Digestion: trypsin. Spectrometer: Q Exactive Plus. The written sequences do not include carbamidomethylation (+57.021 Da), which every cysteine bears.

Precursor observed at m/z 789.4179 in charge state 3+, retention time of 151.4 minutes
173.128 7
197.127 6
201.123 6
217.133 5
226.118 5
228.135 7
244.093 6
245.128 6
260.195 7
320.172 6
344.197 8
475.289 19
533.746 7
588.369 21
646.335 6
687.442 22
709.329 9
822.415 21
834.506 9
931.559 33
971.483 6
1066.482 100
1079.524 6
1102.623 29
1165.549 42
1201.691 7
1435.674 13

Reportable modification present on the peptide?
The answer is no.

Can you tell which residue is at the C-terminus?
Lysine, written K.

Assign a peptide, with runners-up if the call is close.
1) YRPEYLEDVVGNPFVINTLK [99%]

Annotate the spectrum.
y2 = 260.195; y4 = 475.289; y5 = 588.369; y6 = 687.442; y7 = 834.506; y8 = 931.559; y10 = 1102.623; y11 = 1201.691; b2 = 320.172; b5 = 709.329; b6 = 822.415; b8 = 1066.482; b8++ = 533.746; b9 = 1165.549; b12 = 1435.674; internal PF-CO = 217.133; internal IN = 228.135; internal PF = 245.128; internal PFV = 344.197

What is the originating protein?
Replication factor C subunit 4, putative (PBANKA_1455100, A0A509ARE2), residues 22 to 41.

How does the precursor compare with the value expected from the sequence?
The calculated m/z equals 789.4179; accordingly, the error equals 0.0 ppm.

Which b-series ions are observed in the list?
b2, b5, b6, b8, b9 and b12.

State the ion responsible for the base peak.
Ion: b8. m/z: 1066.482. Corresponds to the first 8 residues (YRPEYLED), charge 1+.